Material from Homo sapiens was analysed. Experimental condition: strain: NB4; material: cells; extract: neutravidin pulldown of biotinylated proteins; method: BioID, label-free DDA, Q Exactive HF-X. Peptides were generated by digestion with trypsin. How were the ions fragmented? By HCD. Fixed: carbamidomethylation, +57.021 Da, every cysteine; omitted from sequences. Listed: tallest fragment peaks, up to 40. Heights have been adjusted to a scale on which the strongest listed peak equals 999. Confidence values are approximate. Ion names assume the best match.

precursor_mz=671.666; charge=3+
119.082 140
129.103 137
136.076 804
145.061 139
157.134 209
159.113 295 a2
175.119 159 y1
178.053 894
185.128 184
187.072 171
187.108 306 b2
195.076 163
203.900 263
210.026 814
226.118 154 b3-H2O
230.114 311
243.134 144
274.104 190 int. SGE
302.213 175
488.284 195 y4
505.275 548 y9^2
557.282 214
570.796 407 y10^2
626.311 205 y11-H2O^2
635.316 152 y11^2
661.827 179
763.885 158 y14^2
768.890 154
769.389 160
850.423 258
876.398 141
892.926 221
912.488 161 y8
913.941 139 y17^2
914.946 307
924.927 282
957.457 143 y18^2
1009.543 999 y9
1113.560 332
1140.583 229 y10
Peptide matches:
  VSGENGSLEMPSSHILAER: very strong, 99%
Mods: none
Bonds covered: 9 of 18
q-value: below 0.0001
Protein: Zinc fingers and homeoboxes protein 3 (ZHX3, Q9H4I2)
Location: 702-720
Taxon: Homo sapiens
Order not fixed by the main ion series: G3-N5, G6-L8, S12-I15, L16-E18